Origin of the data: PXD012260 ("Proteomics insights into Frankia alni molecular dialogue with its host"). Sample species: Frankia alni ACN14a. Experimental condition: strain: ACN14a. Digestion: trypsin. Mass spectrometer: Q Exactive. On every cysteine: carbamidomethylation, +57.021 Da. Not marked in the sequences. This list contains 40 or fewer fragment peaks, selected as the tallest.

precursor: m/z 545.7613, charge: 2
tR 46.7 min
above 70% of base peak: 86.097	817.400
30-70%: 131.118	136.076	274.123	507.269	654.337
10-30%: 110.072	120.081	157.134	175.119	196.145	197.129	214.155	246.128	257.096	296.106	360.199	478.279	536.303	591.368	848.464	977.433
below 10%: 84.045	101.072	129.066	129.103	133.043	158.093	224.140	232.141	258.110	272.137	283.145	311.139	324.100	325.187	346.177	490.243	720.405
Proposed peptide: LCYFFANR, 99%
Mods: only the fixed ones
Calculated monoisotopic mass: 1089.5066 Da
Precursor mass error: +1.3 ppm
Bonds covered: 6 of 7
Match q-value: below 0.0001
From protein: Uncharacterized protein (FRAAL1216, Q0RRE2)
Organism: Frankia alni
Precursor neutral mass: 1089.508 Da
Residues whose order the peaks leave open: A6-N7
Annotation: 86.097: imm L/I | 817.400: y6 | 654.337: y5 | 274.123: b2 | 136.076: imm Y | 507.269: y4 | 175.119: y1 | 296.106: CY-CO internal | 246.128: a2 | 977.433: y7 | 360.199: y3 | 120.081: imm F | 133.043: imm C(cam) | 311.139: YF internal | 283.145: YF-CO internal | 324.100: CY internal | 272.137: y2-NH3 | 158.093: y1-NH3 | 490.243: y4-NH3